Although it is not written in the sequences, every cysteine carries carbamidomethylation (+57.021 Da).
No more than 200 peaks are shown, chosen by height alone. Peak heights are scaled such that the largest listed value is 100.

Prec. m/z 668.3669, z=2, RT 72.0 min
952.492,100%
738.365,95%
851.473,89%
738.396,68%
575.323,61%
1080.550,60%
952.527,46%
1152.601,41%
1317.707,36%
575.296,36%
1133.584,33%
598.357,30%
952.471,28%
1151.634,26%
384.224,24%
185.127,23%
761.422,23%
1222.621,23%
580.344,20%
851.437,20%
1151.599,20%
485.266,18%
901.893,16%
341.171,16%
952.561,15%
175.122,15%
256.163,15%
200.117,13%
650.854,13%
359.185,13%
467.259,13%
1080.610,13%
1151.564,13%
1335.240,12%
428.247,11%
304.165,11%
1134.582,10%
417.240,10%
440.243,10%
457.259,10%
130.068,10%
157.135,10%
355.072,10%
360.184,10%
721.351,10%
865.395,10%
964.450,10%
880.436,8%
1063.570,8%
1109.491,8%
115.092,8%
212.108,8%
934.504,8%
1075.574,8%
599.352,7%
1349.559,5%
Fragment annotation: 175.122 is y1; 304.165 is y2; 417.240 is y3; 575.323 is y5; 738.365 is y6; 851.473 is y7; 952.527 is y8; 1080.550 is y9; 1151.599 is y10; 1222.621 is y11; 185.127 is b2; 256.163 is b3; 384.224 is b4; 485.266 is b5; 598.357 is b6; 761.422 is b7; 721.351 is y6-NH3; 934.504 is y8-H2O; 1133.584 is y10-H2O; 467.259 is b5-H2O; 580.344 is b6-H2O; 157.135 is a2; 1134.582 is y10-H2O 13C
Best match: IAAQTIYGTIER (99%)
Elemental formula: C59H98N16O19
Error: -0.1 ppm
From protein: Multidrug resistance protein 2 (D915_007347, A0A4E0RJS6)
Location: 326-337
Taxon: Fasciola hepatica
Neutral mass: 1334.719 Da
Order taken from the database: G8-T9

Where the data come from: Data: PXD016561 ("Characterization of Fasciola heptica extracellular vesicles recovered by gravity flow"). Sample origin: Fasciola hepatica. The study characterises the protein cargo of extracellular vesicles released in vitro by adult Fasciola hepatica and isolated by a gravity flow dialysis method, comparing it with vesicles from differential centrifugation, and tests their immunomodulatory effects on murine dendritic cells. The deposited data are a shotgun proteomics identification of the gravity-flow vesicles. Experimental condition: material: extracellular vesicles from excretory-secretory products; time: adult stage, 5 h culture; extract: gravity flow dialysis isolation. The proteins underwent trypsin digestion.